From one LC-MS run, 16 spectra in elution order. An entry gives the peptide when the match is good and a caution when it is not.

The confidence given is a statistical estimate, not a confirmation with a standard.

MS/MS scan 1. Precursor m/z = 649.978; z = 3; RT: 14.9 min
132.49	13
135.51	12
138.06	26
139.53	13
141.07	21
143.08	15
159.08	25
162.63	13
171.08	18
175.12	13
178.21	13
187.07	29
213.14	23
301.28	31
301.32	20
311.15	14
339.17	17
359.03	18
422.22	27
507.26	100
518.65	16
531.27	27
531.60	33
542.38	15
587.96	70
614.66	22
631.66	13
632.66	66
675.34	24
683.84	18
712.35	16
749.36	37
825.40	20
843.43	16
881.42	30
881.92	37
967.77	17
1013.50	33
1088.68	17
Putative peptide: GEP[Oxidation]GPAGPQGAP[Oxidation]GPAGEEGKR
Assignment confidence: 35%
Alternatives: anything else (65%)
Peak labels: 175.12 [y1] | 675.34 [y6] | 843.43 [y8] | 422.22 [y8^2] | 1013.50 [y10] | 507.26 [y10^2] | 683.84 [y14^2] | 712.35 [y15^2] | 587.96 [y19^3] | 187.07 [b2] | 159.08 [a2] | 339.17 [int. P[Oxidation]GPA]

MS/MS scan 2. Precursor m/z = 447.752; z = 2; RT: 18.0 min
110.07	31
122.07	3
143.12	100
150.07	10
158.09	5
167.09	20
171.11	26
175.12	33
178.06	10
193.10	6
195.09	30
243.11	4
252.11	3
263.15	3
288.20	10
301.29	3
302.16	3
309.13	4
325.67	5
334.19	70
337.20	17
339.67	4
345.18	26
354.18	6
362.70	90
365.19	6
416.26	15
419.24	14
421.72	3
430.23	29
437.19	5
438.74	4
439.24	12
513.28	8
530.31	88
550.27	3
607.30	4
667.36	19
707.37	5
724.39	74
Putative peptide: GLGHNQIR
Assignment confidence: 99%
Alternatives: none found
Modifications: none
Taxon: Homo sapiens
Cleavage: one end was not made by the enzyme
Peak labels: 175.12 [y1] | 288.20 [y2] | 416.26 [y3] | 530.31 [y4] | 667.36 [y5] | 334.19 [y5^2] | 724.39 [y6] | 362.70 [y6^2] | 419.24 [y7^2] | 171.11 [b2] | 365.19 [b4] | 607.30 [b6] | 158.09 [y1-NH3] | 513.28 [y4-NH3] | 325.67 [y5-NH3^2] | 707.37 [y6-NH3] | 354.18 [y6-NH3^2] | 143.12 [a2] | 337.20 [a4] | 438.74 [precursor-H2O^2] | 439.24 [precursor-NH3^2] | 167.09 [int. GH-CO] | 195.09 [int. GH] | 243.11 [int. NQ] | 252.11 [int. HN] | 309.13 [int. GHN] | 437.19 [int. GHNQ] | 110.07 [immonium H]

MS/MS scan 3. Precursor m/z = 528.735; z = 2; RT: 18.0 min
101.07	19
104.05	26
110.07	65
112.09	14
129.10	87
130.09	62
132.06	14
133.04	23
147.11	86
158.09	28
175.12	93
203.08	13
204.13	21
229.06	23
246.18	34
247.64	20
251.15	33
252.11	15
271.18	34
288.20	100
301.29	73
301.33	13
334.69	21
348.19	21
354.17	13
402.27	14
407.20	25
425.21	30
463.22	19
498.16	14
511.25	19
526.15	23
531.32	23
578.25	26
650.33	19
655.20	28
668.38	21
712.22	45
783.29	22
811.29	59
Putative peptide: MN[Ammonia-loss]C[Carbamidomethyl]HEGVVK
Assignment confidence: 75%
Alternatives: anything else (25%)
Peak labels: 147.11 [y1] | 246.18 [y2] | 402.27 [y4] | 531.32 [y5] | 668.38 [y6] | 334.69 [y6^2] | 463.22 [y8^2] | 229.06 [b2] | 526.15 [b4] | 655.20 [b5] | 712.22 [b6] | 811.29 [b7] | 129.10 [y1-H2O] | 130.09 [y1-NH3] | 498.16 [a4] | 783.29 [a7] | 104.05 [immonium M] | 110.07 [immonium H] | 133.04 [immonium C(cam)]

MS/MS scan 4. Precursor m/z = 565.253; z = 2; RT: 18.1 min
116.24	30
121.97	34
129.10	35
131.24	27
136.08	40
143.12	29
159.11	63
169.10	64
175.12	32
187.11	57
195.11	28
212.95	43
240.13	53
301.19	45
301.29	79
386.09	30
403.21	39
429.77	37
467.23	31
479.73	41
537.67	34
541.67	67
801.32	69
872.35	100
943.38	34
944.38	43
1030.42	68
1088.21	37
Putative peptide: VSAADN[Ammonia-loss]GEPMR
Assignment confidence: 70%
Alternatives: anything else (30%)
Peak labels: 175.12 [y1] | 403.21 [y3] | 801.32 [y7] | 872.35 [y8] | 943.38 [y9] | 1030.42 [y10] | 187.11 [b2] | 169.10 [b2-H2O] | 240.13 [b3-H2O] | 159.11 [a2]

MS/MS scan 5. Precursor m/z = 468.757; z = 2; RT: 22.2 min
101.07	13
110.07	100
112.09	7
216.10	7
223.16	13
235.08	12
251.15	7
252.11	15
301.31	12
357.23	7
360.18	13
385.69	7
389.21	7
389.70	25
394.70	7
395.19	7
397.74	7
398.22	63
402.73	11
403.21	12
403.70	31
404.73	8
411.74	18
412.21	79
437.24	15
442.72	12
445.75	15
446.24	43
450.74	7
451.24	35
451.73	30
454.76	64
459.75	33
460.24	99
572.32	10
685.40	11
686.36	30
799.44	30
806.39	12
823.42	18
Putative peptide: no peptide assigned

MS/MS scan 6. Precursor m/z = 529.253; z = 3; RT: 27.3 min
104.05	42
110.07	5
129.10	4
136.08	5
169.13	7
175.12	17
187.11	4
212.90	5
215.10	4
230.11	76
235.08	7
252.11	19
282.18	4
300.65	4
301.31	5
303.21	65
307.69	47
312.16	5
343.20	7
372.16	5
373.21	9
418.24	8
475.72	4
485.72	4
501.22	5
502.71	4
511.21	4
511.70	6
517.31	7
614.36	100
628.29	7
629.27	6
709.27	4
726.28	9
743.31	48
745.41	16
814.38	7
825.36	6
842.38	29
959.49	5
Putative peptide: no reliable match

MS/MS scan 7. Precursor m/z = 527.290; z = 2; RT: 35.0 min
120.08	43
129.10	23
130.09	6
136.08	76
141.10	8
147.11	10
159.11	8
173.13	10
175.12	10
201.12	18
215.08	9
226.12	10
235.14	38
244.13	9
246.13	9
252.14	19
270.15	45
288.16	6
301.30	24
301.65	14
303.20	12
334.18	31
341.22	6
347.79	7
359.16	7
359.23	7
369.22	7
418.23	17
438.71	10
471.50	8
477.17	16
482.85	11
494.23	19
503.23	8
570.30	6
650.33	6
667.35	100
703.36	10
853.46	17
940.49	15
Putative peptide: ISSVPAIN[Ammonia-loss]NR
Assignment confidence: 35%
Alternatives: ISSVPAINN[Ammonia-loss]R (35%); anything else (30%)
Peak labels for the first candidate: 175.12 [y1] | 570.30 [y5] | 667.35 [y6] | 334.18 [y6^2] | 853.46 [y8] | 940.49 [y9] | 201.12 [b2] | 288.16 [b3] | 650.33 [y6-NH3] | 418.23 [y8-H2O^2] | 270.15 [b3-H2O] | 369.22 [b4-H2O] | 173.13 [a2]

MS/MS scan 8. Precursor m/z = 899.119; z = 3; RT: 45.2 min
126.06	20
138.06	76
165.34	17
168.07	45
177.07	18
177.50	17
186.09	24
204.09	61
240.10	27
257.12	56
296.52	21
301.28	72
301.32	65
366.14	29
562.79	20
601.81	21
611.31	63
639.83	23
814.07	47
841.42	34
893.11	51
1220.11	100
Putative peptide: QGAPGASGDRGPP[Oxidation]GPVGPP[Oxidation]GLTGPAGEPGR
Assignment confidence: 15%
Alternatives: QGAP[Oxidation]GASGDRGPPGPVGPP[Oxidation]GLTGPAGEPGR (15%); anything else (70%)
Peak labels for the first candidate: 841.42 [y9] | 562.79 [y12^2] | 611.31 [y13^2] | 639.83 [y14^2] | 1220.11 [y27^2] | 186.09 [b2] | 257.12 [b3] | 240.10 [b3-NH3] | 893.11 [precursor-H2O^3]

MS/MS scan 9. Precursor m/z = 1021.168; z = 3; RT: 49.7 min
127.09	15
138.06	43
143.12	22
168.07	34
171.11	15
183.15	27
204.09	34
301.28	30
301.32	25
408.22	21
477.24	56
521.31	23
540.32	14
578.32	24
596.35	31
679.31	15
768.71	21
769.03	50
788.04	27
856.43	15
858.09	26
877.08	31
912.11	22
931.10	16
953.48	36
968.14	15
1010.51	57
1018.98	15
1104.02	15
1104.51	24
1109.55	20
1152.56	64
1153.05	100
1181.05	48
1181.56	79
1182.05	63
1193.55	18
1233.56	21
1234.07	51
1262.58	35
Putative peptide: unidentified

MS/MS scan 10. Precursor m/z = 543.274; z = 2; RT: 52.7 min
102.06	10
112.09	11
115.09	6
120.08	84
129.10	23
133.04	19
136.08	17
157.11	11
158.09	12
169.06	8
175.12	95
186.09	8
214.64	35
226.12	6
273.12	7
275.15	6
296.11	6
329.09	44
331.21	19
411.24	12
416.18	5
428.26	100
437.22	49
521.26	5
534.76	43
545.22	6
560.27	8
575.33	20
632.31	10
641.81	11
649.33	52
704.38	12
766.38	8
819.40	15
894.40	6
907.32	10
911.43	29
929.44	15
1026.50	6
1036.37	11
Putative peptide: RYTLDFDR
Assignment confidence: 99%
Alternatives: none found
Modifications: none
Taxon: Homo sapiens
Cleavage: one end was not made by the enzyme
Peak labels: 175.12 [y1] | 437.22 [y3] | 766.38 [y6] | 929.44 [y7] | 649.33 [b5] | 911.43 [b7] | 157.11 [y1-H2O] | 158.09 [y1-NH3] | 273.12 [y2-NH3] | 632.31 [b5-NH3] | 894.40 [b7-NH3] | 534.76 [precursor-NH3^2] | 112.09 [immonium R-NH3] | 120.08 [immonium F] | 136.08 [immonium Y]

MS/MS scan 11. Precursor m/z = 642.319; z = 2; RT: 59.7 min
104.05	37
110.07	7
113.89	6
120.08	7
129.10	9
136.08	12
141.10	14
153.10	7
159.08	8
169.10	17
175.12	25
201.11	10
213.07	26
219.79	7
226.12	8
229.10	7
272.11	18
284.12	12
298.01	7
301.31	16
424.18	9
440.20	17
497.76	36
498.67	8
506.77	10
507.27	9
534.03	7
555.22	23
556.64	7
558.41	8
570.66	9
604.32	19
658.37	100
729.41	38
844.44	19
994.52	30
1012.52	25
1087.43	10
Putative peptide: S[Dehydrated]AMPADAPLC[Carbamidomethyl]LR
Assignment confidence: 30%
Alternatives: anything else (70%)
Peak labels: 175.12 [y1] | 658.37 [y5] | 729.41 [y6] | 844.44 [y7] | 1012.52 [y9] | 506.77 [y9^2] | 272.11 [b3] | 440.20 [b5] | 555.22 [b6] | 994.52 [y9-H2O] | 497.76 [y9-H2O^2] | 141.10 [int. PA-CO] | 169.10 [int. PA] | 201.11 [int. MP-CO] | 229.10 [int. MP] | 284.12 [int. PAD] | 104.05 [immonium M]

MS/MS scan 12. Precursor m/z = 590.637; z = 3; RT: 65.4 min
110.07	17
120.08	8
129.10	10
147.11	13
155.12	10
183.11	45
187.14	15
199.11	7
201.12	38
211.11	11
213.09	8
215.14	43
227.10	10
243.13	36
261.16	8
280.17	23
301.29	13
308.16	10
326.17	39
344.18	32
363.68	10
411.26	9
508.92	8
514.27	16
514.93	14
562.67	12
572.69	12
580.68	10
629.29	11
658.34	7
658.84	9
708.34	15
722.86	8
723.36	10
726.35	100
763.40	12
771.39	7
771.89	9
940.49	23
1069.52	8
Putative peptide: DLPET[Dehydrated]LNELHLDHNK
Assignment confidence: 25%
Alternatives: DLPETLNE[Dehydrated]LHLDHNK (10%); anything else (65%)
Peak labels for the first candidate: 147.11 [y1] | 261.16 [y2] | 763.40 [y6] | 658.34 [y11^2] | 722.86 [y12^2] | 771.39 [y13^2] | 326.17 [b3] | 129.10 [y1-H2O] | 211.11 [b2-H2O] | 308.16 [b3-H2O] | 201.12 [a2] | 110.07 [immonium H] | 658.84 [y11^2 iso1] | 723.36 [y12^2 iso1] | 771.89 [y13^2 iso1]

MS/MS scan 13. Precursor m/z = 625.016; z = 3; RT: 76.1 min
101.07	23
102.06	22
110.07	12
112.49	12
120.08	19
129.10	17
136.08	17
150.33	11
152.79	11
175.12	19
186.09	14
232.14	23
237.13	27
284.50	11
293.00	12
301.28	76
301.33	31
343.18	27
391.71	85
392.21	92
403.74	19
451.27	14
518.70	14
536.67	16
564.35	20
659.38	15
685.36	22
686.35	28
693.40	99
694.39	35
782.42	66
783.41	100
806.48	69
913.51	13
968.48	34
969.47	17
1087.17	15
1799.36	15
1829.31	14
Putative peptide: HVTIIELVGQ[Deamidated]PPQEVGR
Assignment confidence: 65%
Alternatives: HVTIIELVGQPPQ[Deamidated]EVGR (25%)
Taxon: Homo sapiens
Peak labels for the first candidate: 175.12 [y1] | 232.14 [y2] | 685.36 [y6] | 343.18 [y6^2] | 782.42 [y7] | 391.71 [y7^2] | 968.48 [y9] | 237.13 [b2] | 451.27 [b4] | 564.35 [b5] | 693.40 [b6] | 806.48 [b7] | 403.74 [b7^2] | 101.07 [immonium Q] | 102.06 [immonium E] | 110.07 [immonium H]

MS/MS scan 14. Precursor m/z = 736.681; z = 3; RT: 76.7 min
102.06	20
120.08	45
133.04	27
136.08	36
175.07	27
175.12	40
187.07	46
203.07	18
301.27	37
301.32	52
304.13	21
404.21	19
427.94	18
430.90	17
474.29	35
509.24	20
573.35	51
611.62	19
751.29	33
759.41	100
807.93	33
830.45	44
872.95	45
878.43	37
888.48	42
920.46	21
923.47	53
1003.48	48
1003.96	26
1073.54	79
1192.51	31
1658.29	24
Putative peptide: DSC[Carbamidomethyl]TMRPSSLGQ[Deamidated]GAGEVWLR
Assignment confidence: 95%
Alternatives: none found
Modifications: carbamidomethylation on C3 and deamidation on Q12
Taxon: Homo sapiens
Peak labels: 175.12 [y1] | 474.29 [y3] | 573.35 [y4] | 759.41 [y6] | 830.45 [y7] | 1073.54 [y10] | 872.95 [y16^2] | 923.47 [y17^2] | 1003.48 [y18^2] | 203.07 [b2] | 751.29 [b6] | 1192.51 [b11] | 175.07 [a2] | 187.07 [int. GQ[Deamidated]] | 102.06 [immonium E] | 133.04 [immonium C(cam)]

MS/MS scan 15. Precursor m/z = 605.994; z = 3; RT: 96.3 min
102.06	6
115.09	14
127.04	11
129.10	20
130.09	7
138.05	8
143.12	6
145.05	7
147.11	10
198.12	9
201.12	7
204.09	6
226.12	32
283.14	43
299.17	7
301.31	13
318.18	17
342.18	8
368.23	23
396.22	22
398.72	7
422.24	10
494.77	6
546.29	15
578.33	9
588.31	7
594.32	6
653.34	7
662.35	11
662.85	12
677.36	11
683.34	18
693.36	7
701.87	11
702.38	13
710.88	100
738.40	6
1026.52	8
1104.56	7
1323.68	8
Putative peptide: PQGLPPSLTELHLDGNK
Assignment confidence: 99%
Alternatives: none found
Modifications: none
Taxon: Homo sapiens
Cleavage: one end was not made by the enzyme
Peak labels: 147.11 [y1] | 318.18 [y3] | 546.29 [y5] | 683.34 [y6] | 342.18 [y6^2] | 398.72 [y7^2] | 1026.52 [y9] | 1323.68 [y12] | 662.35 [y12^2] | 710.88 [y13^2] | 226.12 [b2] | 283.14 [b3] | 396.22 [b4] | 677.36 [b7] | 129.10 [y1-H2O] | 130.09 [y1-NH3] | 653.34 [y12-H2O^2] | 701.87 [y13-H2O^2] | 198.12 [a2] | 368.23 [a4] | 201.12 [int. SL] | 299.17 [int. QGL] | 102.06 [immonium E] | 662.85 [y12^2 iso1] | 702.38 [y13-H2O^2 iso1]

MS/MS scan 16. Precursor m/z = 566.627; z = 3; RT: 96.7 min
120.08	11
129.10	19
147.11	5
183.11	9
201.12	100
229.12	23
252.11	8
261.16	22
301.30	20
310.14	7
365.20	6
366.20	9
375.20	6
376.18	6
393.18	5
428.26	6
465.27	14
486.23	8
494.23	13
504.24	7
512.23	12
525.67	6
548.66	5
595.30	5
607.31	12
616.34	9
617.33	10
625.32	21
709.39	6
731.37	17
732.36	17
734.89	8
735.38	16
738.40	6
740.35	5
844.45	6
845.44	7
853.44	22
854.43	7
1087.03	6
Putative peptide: DLPPDTTLLDLQN[Deamidated]NK
Assignment confidence: 75%
Alternatives: DLPPDTTLLDLQ[Deamidated]NNK (20%)
Taxon: Homo sapiens
Peak labels for the first candidate: 147.11 [y1] | 261.16 [y2] | 376.18 [y3] | 504.24 [y4] | 617.33 [y5] | 732.36 [y6] | 845.44 [y7] | 735.38 [y13^2] | 229.12 [b2] | 740.35 [b7] | 853.44 [b8] | 129.10 [y1-H2O] | 486.23 [y4-H2O] | 201.12 [a2] | 310.14 [int. PPD] | 512.23 [int. PPDTT] | 625.32 [int. PPDTTL]

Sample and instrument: Species sampled: Homo sapiens. Conditions of this sample: material: articular cartilage; clinical group: normal (Collins grade 0-1); treatment: no treatment; time: 21 days culture; medium: low-glucose phenol red-free DMEM. Digested with trypsin. The instrument was Q Exactive HF-X, and the fragmentation method was HCD.